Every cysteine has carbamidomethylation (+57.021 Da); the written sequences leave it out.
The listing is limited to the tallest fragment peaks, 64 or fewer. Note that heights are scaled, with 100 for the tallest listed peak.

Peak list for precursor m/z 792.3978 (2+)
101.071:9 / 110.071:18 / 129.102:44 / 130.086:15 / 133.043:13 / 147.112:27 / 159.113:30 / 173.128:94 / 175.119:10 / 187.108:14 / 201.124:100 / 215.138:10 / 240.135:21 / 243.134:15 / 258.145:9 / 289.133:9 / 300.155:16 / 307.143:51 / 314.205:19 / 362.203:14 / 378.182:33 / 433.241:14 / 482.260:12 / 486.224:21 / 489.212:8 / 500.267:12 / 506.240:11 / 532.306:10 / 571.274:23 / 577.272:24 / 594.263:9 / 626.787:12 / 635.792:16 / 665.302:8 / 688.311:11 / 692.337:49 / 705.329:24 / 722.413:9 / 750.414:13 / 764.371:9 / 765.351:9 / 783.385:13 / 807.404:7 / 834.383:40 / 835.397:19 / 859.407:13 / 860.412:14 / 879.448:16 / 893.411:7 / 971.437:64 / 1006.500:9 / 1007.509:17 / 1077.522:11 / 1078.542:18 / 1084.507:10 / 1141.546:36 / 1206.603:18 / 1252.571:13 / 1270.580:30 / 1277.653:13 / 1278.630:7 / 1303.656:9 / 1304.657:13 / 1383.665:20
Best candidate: TVIEGLHEQAQACK (0.99)
Modified residues: only the fixed ones | Chemical formula: C66H110N20O23S | Calculated mass: 1582.7773 Da | Matched intensity: 79% | Bond coverage: 12 of 13 | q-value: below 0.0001
Assigned peaks:
| m/z | ion |
|---|---|
| 147.112 | y1 +K |
| 307.143 | y2 +C |
| 378.182 | y3 +A |
| 506.240 | y4 +Q |
| 577.272 | y5 +A |
| 705.329 | y6 +Q |
| 834.383 | y7 +E |
| 971.437 | y8 +H |
| 486.224 | y8++ |
| 1084.507 | y9 +L |
| 1141.546 | y10 +G |
| 571.274 | y10++ |
| 1270.580 | y11 +E |
| 635.792 | y11++ |
| 1383.665 | y12 +I |
| 692.337 | y12++ |
| 201.124 | b2 +TV |
| 314.205 | b3 +I |
| 500.267 | b5 +EG |
| 750.414 | b7 +LH |
| 879.448 | b8 +E |
| 1007.509 | b9 +Q |
| 1078.542 | b10 +A |
| 1206.603 | b11 +Q |
| 1277.653 | b12 +A |
| 129.102 | y1-H2O |
| 130.086 | y1-NH3 |
| 289.133 | y2-H2O |
| 489.212 | y4-NH3 |
| 688.311 | y6-NH3 |
| 1252.571 | y11-H2O |
| 626.787 | y11-H2O++ |
| 482.260 | b5-H2O |
| 173.128 | a2 |
| 722.413 | a7 |
| 783.385 | parent-H2O++ |
| 215.138 | int. IE-CO |
| 243.134 | int. IE |
| 300.155 | int. IEG |
| 101.071 | imm Q |
| 110.071 | imm H |
| 133.043 | imm C(cam) |

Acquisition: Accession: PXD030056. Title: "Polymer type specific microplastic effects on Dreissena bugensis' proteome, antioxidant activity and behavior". Species sampled: Dreissena rostriformis bugensis. Conditions of this sample: material: digestive gland. Enzymatic digestion was performed using trypsin. Acquisition instrument: Q Exactive HF-X.